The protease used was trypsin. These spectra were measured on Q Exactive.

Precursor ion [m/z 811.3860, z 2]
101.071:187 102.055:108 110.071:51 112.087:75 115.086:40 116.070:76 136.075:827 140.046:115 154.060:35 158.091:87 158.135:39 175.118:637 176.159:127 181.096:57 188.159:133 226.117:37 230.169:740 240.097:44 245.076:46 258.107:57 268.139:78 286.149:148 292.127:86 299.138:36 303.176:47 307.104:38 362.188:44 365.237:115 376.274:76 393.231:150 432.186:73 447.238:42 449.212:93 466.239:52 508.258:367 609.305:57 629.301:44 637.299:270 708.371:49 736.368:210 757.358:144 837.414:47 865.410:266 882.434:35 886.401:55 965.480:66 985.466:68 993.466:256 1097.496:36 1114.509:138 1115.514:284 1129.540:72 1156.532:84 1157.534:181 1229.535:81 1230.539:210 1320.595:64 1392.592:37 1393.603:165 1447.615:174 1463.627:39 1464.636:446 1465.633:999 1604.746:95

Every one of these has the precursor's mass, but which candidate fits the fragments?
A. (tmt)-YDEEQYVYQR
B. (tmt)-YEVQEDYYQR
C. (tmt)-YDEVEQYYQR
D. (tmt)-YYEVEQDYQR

Candidate C.

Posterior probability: 99%
Assigned peaks: 175.12 y1 +R; 303.18 y2 +Q; 466.24 y3 +Y; 629.30 y4 +Y; 757.36 y5 +Q; 886.40 y6 +E; 985.47 y7 +V; 1114.51 y8 +E; 1229.54 y9 +D; 393.23 b1 +(tmt)-Y; 508.26 b2 +D; 637.30 b3 +E; 736.37 b4 +V; 865.41 b5 +E; 993.47 b6 +Q; 1156.53 b7 +Y; 158.09 y1-NH3; 286.15 y2-NH3; 449.21 y3-NH3; 365.24 a1; 609.31 a3; 708.37 a4; 837.41 a5; 240.10 EQ-H2O internal; 245.08 DE internal; 258.11 EQ internal; 292.13 QY internal; 101.07 Q immonium; 102.06 E immonium; 112.09 R-NH3 immonium; 136.08 Y immonium; 230.17 whole tag